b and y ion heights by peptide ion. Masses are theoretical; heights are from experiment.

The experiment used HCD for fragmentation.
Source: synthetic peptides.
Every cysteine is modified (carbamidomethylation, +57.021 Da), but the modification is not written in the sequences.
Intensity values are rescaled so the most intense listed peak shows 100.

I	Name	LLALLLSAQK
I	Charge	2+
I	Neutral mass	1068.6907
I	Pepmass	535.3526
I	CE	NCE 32
peak	m/z	abundance	assignment
1	147.11	10	y1
2	227.18	68	b2
3	275.17	9	y2
4	298.21	51	b3
5	346.21	10	y3
6	411.30	16	b4
7	433.24	30	y4
8	524.38	6	b5
9	546.32	37	y5
10	659.41	45	y6
11	772.49	25	y7
12	843.53	100	y8
13	956.61	14	y9

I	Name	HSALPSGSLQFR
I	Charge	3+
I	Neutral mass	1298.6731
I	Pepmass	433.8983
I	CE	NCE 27
peak	m/z	abundance	assignment
1	175.12	9	y1
2	225.10	9	b2
3	225.63	2	y3 2+
4	253.64	7	b5 2+
5	282.17	6	y4 2+
6	296.14	20	b3
7	297.16	2	b6 2+
8	322.19	20	y2
9	369.18	1	b8 2+
10	409.22	100	b4
11	446.24	9	y8 2+
12	450.25	57	y3
13	563.33	28	y4
14	593.30	6	b6
15	650.36	20	y5
16	707.38	31	y6
17	737.36	10	b8
18	794.42	24	y7
19	891.47	2	y8

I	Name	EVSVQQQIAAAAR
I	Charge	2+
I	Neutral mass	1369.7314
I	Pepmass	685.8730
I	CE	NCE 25
peak	m/z	abundance	assignment
1	175.12	15	y1
2	229.12	31	b2
3	246.16	33	y2
4	316.15	27	b3
5	317.19	43	y3
6	350.71	1	y7 2+
7	388.23	51	y4
8	414.74	3	y8 2+
9	415.22	10	b4
10	459.27	88	y5
11	478.77	46	y9 2+
12	528.30	18	y10 2+
13	543.28	11	b5
14	571.82	44	y11 2+
15	572.35	45	y6
16	621.35	3	y12 2+
17	671.34	6	b6
18	700.41	60	y7
19	799.39	6	b7
20	828.47	86	y8
21	912.48	6	b8
22	956.53	100	y9
23	983.52	4	b9
24	1054.55	3	b10
25	1055.60	15	y10
26	1125.59	5	b11
27	1142.63	34	y11
28	1196.63	1	b12

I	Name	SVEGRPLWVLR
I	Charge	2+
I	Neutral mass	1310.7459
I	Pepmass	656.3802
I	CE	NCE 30
peak	m/z	abundance	assignment
1	175.12	66	y1
2	187.11	22	b2
3	288.20	5	y2
4	498.81	100	y8 2+
5	529.27	28	b5
6	783.49	67	y6
7	925.49	13	b8
8	1024.56	20	b9
9	1137.64	35	b10

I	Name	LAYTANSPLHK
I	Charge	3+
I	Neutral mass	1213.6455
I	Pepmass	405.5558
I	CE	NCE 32
peak	m/z	abundance	assignment
1	147.11	86	y1
2	185.13	73	b2
3	247.66	8	y4 2+
4	284.17	64	y2
5	348.19	24	b3
6	348.20	24	y6 2+
7	383.71	20	y7 2+
8	397.26	10	y3
9	434.24	29	y8 2+
10	449.24	14	b4
11	494.31	76	y4
12	515.77	19	y9 2+
13	520.28	15	b5
14	551.29	10	y10 2+
15	581.34	47	y5
16	695.38	84	y6
17	766.42	100	y7
18	867.47	95	y8

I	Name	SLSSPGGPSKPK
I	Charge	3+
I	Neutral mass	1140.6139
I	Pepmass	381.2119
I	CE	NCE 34
peak	m/z	abundance	assignment
1	147.11	17	y1
2	201.12	25	b2
3	244.17	62	y2
4	278.68	6	y5 2+
5	288.16	1	b3
6	307.19	4	y6 2+
7	335.70	3	y7 2+
8	372.26	5	y3
9	384.22	100	y8 2+
10	427.74	5	y9 2+
11	459.29	8	y4
12	556.35	21	y5
13	613.37	23	y6
14	670.39	64	y7
15	767.44	26	y8

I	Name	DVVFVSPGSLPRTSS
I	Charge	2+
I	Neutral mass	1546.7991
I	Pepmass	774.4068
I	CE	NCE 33
peak	m/z	abundance	assignment
1	106.05	1	y1
2	215.10	62	b2
3	314.17	91	b3
4	374.20	4	y7 2+
5	450.23	1	y4
6	451.24	13	y9 2+
7	461.24	36	b4
8	494.76	6	y10 2+
9	547.28	23	y5
10	560.31	6	b5
11	647.34	2	b6
12	660.37	5	y6
13	678.37	1	b13 2+
14	747.40	4	y7
15	804.42	9	y8
16	901.47	95	y9
17	988.51	100	y10
18	1087.57	35	y11
19	1234.64	24	y12
20	1333.71	3	y13

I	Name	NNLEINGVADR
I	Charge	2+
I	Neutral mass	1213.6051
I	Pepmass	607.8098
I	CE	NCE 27
peak	m/z	abundance	assignment
1	175.12	9	y1
2	229.09	83	b2
3	290.15	5	y2
4	342.18	47	b3
5	361.18	19	y3
6	372.70	1	y7 2+
7	437.22	1	y8 2+
8	460.25	5	y4
9	471.22	26	b4
10	493.77	3	y9 2+
11	517.27	26	y5
12	550.79	1	y10 2+
13	584.30	5	b5
14	631.32	72	y6
15	744.40	82	y7
16	755.37	2	b7
17	854.44	1	b8
18	873.44	100	y8
19	986.53	49	y9

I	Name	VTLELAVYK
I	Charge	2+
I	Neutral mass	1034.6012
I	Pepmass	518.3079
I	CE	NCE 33
peak	m/z	abundance	assignment
1	147.11	16	y1
2	201.12	45	b2
3	310.18	47	y2
4	314.21	1	b3
5	409.24	27	y3
6	418.25	4	y7 2+
7	443.25	3	b4
8	468.77	1	y8 2+
9	480.28	26	y4
10	593.37	47	y5
11	627.37	8	b6
12	722.41	76	y6
13	835.49	100	y7
14	936.54	56	y8